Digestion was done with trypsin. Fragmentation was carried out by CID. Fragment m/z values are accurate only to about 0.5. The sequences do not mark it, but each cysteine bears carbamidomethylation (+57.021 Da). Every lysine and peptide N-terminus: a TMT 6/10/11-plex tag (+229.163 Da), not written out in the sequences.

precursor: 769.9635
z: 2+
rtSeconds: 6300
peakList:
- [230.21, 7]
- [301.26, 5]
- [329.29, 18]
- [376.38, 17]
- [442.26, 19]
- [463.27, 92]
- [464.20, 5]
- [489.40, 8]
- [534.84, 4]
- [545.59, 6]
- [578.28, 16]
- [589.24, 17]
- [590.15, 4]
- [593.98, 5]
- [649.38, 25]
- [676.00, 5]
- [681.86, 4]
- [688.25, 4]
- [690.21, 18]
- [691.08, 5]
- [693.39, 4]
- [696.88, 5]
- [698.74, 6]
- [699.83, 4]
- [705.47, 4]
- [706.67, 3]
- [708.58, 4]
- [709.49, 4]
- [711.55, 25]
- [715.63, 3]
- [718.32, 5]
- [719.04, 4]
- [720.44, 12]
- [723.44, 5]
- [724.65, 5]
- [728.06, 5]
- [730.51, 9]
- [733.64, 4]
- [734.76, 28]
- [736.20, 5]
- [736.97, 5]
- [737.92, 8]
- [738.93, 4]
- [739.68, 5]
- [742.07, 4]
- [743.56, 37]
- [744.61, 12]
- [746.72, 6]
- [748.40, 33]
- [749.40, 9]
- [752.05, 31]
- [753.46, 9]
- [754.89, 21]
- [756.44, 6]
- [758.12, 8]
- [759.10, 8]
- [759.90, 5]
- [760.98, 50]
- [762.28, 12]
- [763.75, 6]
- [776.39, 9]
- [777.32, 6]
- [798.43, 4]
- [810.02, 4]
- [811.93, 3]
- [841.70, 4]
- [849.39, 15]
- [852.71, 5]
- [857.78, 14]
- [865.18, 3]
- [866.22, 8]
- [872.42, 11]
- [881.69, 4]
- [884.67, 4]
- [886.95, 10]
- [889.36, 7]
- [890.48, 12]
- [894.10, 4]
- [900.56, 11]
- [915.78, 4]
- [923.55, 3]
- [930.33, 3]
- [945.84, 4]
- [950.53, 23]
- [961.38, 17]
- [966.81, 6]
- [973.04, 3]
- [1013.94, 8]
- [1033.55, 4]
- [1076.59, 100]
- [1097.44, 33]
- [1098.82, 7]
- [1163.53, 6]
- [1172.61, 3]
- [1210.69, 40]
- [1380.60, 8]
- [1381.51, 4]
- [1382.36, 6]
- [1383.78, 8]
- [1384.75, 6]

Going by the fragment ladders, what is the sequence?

The precursor at m/z 769.9635, charge 2+, has a neutral mass of 1537.912 Da.

y series, read from the C-terminus, beginning at water plus a proton (19.018):
y1 376.38: +357.36 = K(+229.16)
y2 463.27: +86.89 = S
y3 578.28: +115.01 = D
y4 649.38: +71.10 = A
y5 762.28: +112.90 = L/I
y6 849.39: +87.11 = S
y7 950.53: +101.14 = T
y8 1097.44: +146.91 = F
y9 1210.69: +113.25 = L/I
Delta (MH+ - last y): 328.23 = V with the terminal +229.16

b series read N-terminus first; origin at a proton (1.007):
b1 329.29: +328.28 = V with the terminal +229.16
b2 442.26: +112.97 = L/I
b3 589.24: +146.98 = F
b4 690.21: +100.97 = T
b6 890.48: +200.27 = a mass that would fit A + E, or L/I + S, or T + V
b7 961.38: +70.90 = A
b8 1076.59: +115.21 = D
b9 1163.53: +86.94 = S
Step from the last b ion to MH+ less water: 357.38 = K(+229.16)

The peptide in the match is VLFTSLADSK, at 1537.912 Da by calculation. Note that the steps do not separate L from I.

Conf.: almost certain
Identified fragments:
- 301.26: a1
- 329.29: b1
- 376.38: y1
- 442.26: b2
- 463.27: y2
- 464.20: y2 iso1
- 578.28: y3
- 589.24: b3
- 590.15: b3 iso1
- 649.38: y4
- 690.21: b4
- 691.08: b4 iso1
- 760.98: p-H2O^2
- 762.28: y5
- 849.39: y6
- 872.42: b6-H2O
- 890.48: b6
- 950.53: y7
- 961.38: b7
- 1076.59: b8
- 1097.44: y8
- 1163.53: b9
- 1210.69: y9